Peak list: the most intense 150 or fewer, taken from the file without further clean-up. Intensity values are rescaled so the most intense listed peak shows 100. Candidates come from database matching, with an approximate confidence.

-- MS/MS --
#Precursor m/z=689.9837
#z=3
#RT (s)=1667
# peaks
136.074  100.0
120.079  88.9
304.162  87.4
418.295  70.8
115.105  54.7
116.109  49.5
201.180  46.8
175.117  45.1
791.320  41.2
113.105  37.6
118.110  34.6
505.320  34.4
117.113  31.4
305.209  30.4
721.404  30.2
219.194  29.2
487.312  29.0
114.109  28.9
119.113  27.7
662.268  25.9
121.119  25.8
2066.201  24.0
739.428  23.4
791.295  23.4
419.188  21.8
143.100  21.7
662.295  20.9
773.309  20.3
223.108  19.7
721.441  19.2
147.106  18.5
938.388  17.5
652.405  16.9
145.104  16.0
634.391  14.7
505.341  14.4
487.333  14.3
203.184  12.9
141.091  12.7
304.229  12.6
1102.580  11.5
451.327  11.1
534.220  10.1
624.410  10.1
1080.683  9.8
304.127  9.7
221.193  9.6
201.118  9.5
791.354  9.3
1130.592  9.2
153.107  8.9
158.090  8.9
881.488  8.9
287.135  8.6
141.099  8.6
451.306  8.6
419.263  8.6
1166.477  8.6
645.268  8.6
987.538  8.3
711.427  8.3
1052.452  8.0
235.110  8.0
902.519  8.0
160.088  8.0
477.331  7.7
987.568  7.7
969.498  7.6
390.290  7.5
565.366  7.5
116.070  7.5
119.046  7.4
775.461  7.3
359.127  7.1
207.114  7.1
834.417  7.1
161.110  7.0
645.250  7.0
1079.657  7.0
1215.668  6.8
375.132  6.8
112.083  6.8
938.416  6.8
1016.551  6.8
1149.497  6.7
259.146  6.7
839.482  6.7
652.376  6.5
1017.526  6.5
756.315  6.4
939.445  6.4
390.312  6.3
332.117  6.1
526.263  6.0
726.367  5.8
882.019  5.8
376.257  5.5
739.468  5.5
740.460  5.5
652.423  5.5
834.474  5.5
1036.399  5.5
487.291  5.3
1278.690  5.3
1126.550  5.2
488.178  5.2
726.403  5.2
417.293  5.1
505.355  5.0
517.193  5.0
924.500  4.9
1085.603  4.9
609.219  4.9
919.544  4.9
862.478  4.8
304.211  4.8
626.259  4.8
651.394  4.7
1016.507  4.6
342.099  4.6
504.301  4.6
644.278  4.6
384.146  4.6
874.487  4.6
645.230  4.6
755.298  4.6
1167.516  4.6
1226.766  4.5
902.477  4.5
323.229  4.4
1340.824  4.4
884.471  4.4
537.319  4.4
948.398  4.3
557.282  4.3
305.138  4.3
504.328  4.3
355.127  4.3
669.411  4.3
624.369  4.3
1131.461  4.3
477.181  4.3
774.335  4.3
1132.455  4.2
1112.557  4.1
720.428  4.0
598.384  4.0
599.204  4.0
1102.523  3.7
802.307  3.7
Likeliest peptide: [+304.2054]-LSFSYNNFEQDDER
Confidence in the match: firm
Lower-ranked matches: none
Modified residues: an iTRAQ 8-plex tag on the N-terminus | Chemical formula: C83[13C]7H130N23[15N]O32 | Mass error: -9.4 ppm | Cleavages seen: 13 of 13 | Peptide ends: one end was not made by the enzyme
Peak annotations: tag reporter at 113.105; tag reporter at 114.109; tag reporter at 115.105; tag reporter at 116.109; tag reporter at 117.113; tag reporter at 118.110; tag reporter at 119.113; tag reporter at 121.119; imm. Y at 136.074; y1-NH3 at 158.090; y1 at 175.117; int(SF-CO) at 207.114; int(SF) at 235.110; y2-NH3 at 287.135; y2 at 304.162; b1 at 418.295; y3 at 419.188; a2 at 477.331; b2-H2O at 487.312; b2 at 505.320; y4-NH3 at 517.193; y4 at 534.220; a3 at 624.410; b3-H2O at 634.391; y5-NH3 at 645.250; b3 at 652.405; y5 at 662.268; b4-H2O at 721.404; b4 at 739.428; y6-H2O at 773.309; y6 at 791.320; b5-H2O at 884.471; b5 at 902.477; y7 at 938.388; b6 at 1016.551; a7 at 1102.580; b7-H2O at 1112.557; b7 at 1130.592; y9 at 1166.477

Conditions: The sample analysed here came from Arachis hypogaea. Sample conditions: run type: fraction series; material: shell; extract: high-pH reversed-phase peptide fraction; itraq channels: mixed treatment conditions. Protease: trypsin. The experiment used TripleTOF 5600 as its mass spectrometer.